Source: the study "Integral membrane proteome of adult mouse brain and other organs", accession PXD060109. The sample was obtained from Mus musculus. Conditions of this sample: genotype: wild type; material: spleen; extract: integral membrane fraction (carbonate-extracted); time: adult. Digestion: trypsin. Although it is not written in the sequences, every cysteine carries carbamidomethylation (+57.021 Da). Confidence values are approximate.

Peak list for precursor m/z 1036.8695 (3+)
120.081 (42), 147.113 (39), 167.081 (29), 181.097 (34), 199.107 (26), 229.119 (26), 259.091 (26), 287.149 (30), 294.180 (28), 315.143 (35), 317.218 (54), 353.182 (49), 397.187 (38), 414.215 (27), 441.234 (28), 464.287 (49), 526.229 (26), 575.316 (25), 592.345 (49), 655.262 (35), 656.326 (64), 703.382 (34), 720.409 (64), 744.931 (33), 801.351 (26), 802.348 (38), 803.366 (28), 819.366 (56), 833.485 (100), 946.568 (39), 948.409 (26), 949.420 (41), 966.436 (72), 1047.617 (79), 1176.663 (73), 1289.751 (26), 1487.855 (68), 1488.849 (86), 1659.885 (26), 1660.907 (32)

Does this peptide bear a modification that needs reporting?
Nope.

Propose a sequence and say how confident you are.
1. QWVEEFFPSVSLGDPTLETLLQQFGLK (prob. 99%)

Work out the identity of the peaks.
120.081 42 immonium F
147.113 39 y1+
167.081 29 ?
181.097 34 int. PT-H2O
199.107 26 int. PT
229.119 26 int. VE
259.091 26 int. EE
287.149 30 a2+
294.180 28 ?
315.143 35 b2+
317.218 54 y3+
353.182 49 ?
397.187 38 b3-NH3+
414.215 27 b3+
441.234 28 int. PTLE
464.287 49 y4+
526.229 26 b4-NH3+
575.316 25 y5-NH3+
592.345 49 y5+
655.262 35 ?
656.326 64 ?
703.382 34 y6-NH3+
720.409 64 y6+
744.931 33 ?
801.351 26 b6-H2O+
802.348 38 b6-NH3+
803.366 28 ?
819.366 56 b6+
833.485 100 y7+
946.568 39 y8+
948.409 26 ?
949.420 41 b7-NH3+
966.436 72 b7+
1047.617 79 y9+
1176.663 73 y10+
1289.751 26 y11+
1487.855 68 y13+
1488.849 86 y13+ iso1
1659.885 26 y15+
1660.907 32 ?

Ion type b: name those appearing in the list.
b2, b3, b6 and b7.

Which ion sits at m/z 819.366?
The ion at m/z 819.366 is b6+, corresponding to the first 6 residues (QWVEEF), charge 1+.

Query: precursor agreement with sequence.
The calculated m/z equals 1036.8691; accordingly, the error equals +0.4 ppm.